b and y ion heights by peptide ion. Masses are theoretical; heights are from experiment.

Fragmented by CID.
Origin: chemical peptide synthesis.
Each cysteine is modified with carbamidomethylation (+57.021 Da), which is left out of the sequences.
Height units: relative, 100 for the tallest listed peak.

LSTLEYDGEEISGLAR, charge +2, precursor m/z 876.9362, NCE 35
246.156 2 y2
302.171 2 b3
359.240 10 y3
415.255 3 b4
416.262 23 y4
503.294 62 y5
544.298 11 b5
605.291 2 y11++
616.378 32 y6
707.361 13 b6
726.354 6 y13++
745.420 40 y7
776.878 22 y14++
820.394 3 y15++
822.388 26 b7
931.484 59 y9
1008.452 11 b9
1046.511 69 y10
1137.495 15 b10
1209.575 100 y11
1250.579 26 b11
1337.611 13 b12
1338.617 50 y12
1394.632 4 b13
1451.701 5 y13
1507.716 10 b14
1552.749 1 y14
1578.753 5 b15

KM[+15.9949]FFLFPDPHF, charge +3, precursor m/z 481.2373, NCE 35
166.086 4 y1
303.145 1 y2
306.642 84 y5++
342.183 6 b5++
380.177 14 y6++
400.198 14 y3
415.717 63 b6++
436.719 2 y7++
464.243 6 b7++
515.225 3 y4
521.757 5 b8++
570.274 4 b4
612.278 100 y5
638.813 7 b10++
657.305 1 y10++
683.359 55 b5
759.346 4 y6
830.427 27 b6

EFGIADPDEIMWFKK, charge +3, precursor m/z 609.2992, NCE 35
597.305 11 y9++
654.818 16 y10++
690.337 100 y11++
746.879 2 y12++
775.390 10 y13++

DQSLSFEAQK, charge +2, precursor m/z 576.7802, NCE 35
244.093 36 b2
275.171 2 y2
331.125 12 b3
346.208 12 y3
444.209 9 b4
455.237 1 y8++
475.251 16 y4
519.267 7 y9++
531.241 11 b5
622.320 31 y5
678.309 5 b6
709.352 100 y6
807.352 6 b7
822.436 32 y7
878.389 4 b8
909.468 93 y8
1006.448 11 b9

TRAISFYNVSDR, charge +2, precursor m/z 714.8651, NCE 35
258.156 9 b2
290.146 2 y2
329.193 4 b3
377.178 5 y3
442.277 8 b4
476.246 8 y4
477.246 4 b8++
494.230 2 y8++
526.780 4 b9++
529.309 6 b5
550.772 5 y9++
570.296 1 b10++
586.291 6 y10++
590.289 10 y5
627.809 4 b11++
664.341 13 y11++
676.378 17 b6
753.353 19 y6
839.441 13 b7
900.421 19 y7
953.484 22 b8
987.453 57 y8
1052.552 19 b9
1100.537 21 y9
1139.584 6 b10
1171.574 55 y10
1254.611 100 b11

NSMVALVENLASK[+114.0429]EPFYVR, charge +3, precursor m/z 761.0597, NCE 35
274.187 4 y2
333.123 19 b3
341.190 5 y5++
432.191 13 b4
437.251 3 y3
503.228 6 b5
526.780 13 y7++
570.296 54 y8++
584.319 5 y4
605.814 13 y9++
616.312 9 b6
662.356 4 y10++
681.372 56 y5
715.381 10 b7
719.378 25 y11++
736.382 8 b13++
783.899 17 y12++
800.904 10 b14++
810.414 20 y6
833.433 31 y13++
844.423 3 b8
849.430 6 b15++
889.975 48 y14++
922.964 1 b16++
925.494 62 y15++
958.466 3 b9
975.028 100 y16++
1004.496 4 b17++
1040.548 62 y17++
1052.552 2 y7
1054.030 6 b18++
1071.550 6 b10
1084.064 2 y18++
1139.584 4 y8
1142.587 12 b11
1210.621 2 y9
1229.620 3 b12

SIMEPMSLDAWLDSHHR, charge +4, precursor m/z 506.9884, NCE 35
201.123 9 b2
341.170 1 y8+++
379.513 2 y9+++
382.694 2 y6++
417.207 4 y10+++
446.218 7 y11+++
461.206 3 b4
475.733 6 y7++
489.898 2 y12+++
522.249 17 y13+++
558.259 5 b5
565.263 2 y14+++
568.765 21 y9++
608.943 100 y15+++
625.307 7 y10++
646.638 2 y16+++
668.823 27 y11++
689.300 2 b6
776.332 2 b7
782.870 26 y13++

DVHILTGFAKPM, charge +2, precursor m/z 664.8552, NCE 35
247.111 57 y2
352.162 21 b3
375.206 10 y3
376.194 2 y7++
446.243 5 y4
465.246 21 b4
541.803 3 b10++
557.807 24 y10++
578.330 18 b5
590.330 10 b11++
593.312 7 y5
607.342 16 y11++
650.333 21 y6
679.377 11 b6
736.399 4 b7
751.381 21 y7
864.465 37 y8
883.467 18 b8
954.504 40 b9
977.549 14 y9
1082.599 100 b10
1114.608 1 y10

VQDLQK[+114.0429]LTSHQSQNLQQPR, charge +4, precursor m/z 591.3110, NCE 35
175.119 1 y1
200.619 2 y3++
228.134 7 b2
264.648 2 y4++
272.172 10 y2
321.190 3 y5++
343.161 4 b3
378.212 3 y6++
400.230 35 y3
413.725 2 b6++
441.557 1 y11+++
442.241 2 y7++
456.245 8 b4
464.913 7 b11+++
470.267 3 b7++
485.757 3 y8++
493.923 5 b12+++
512.934 4 y13+++
520.790 4 b8++
528.289 100 y4
536.609 17 b13+++
549.786 3 y9++
564.306 2 b9++
574.624 39 b14+++
584.304 3 b5
612.318 87 b15+++
618.316 5 y10++
636.333 2 y15+++
641.373 14 y5
655.005 21 b16+++
661.832 4 y11++
674.028 6 y16+++
696.865 1 b11++
697.691 9 b17+++
712.355 57 y12++
730.042 12 b18+++
740.381 5 b12++
755.416 18 y6
768.898 11 y13++
804.410 11 b13++
826.442 1 b6
861.432 38 b14++
883.474 1 y7
889.966 1 y14++
917.974 8 b15++
939.526 1 b7
982.003 3 b16++

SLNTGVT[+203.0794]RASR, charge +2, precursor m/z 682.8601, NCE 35
262.151 2 y2
315.166 2 b3
333.188 7 y3
397.212 1 y5++
416.214 4 b4
446.746 8 y6++
473.235 3 b5
475.257 4 y7++
489.289 2 y4
516.770 5 b8++
525.781 8 y8++
552.288 1 b9++
572.304 100 b6
582.802 34 y9++
595.804 1 b10++
639.344 9 y10++
793.416 4 y5
892.485 2 y6
949.506 5 y7
1032.532 4 b8
1050.554 2 y8
1103.569 5 b9
1164.597 4 y9
1190.601 28 b10

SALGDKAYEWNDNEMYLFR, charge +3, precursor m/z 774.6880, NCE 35
272.160 7 b3
286.656 2 b6++
299.671 2 y4++
322.187 44 y2
329.182 2 b4
365.191 1 y5++
403.706 2 b8++
435.271 69 y3
444.209 6 b5
468.227 3 b9++
486.734 3 y7++
544.247 6 y8++
561.267 24 b10++
572.304 7 b6
598.335 99 y4
601.269 25 y9++
618.288 30 b11++
643.341 15 b7
675.802 41 b12++
694.309 56 y10++
729.375 100 y5
732.823 12 b13++
758.830 23 y11++
797.344 73 b14++
806.404 38 b8
840.362 15 y12++
858.418 32 y6
862.865 46 b15++
875.880 6 y13++
935.447 93 b9
939.928 5 y14++
944.396 48 b16++
972.461 32 y7
997.441 10 y15++
1000.938 43 b17++
1025.952 79 y16++
1074.473 44 b18++
1082.494 59 y17++
1087.488 38 y8
1121.526 30 b10
1201.531 22 y9
1235.569 7 b11
1350.596 4 b12
1387.610 2 y10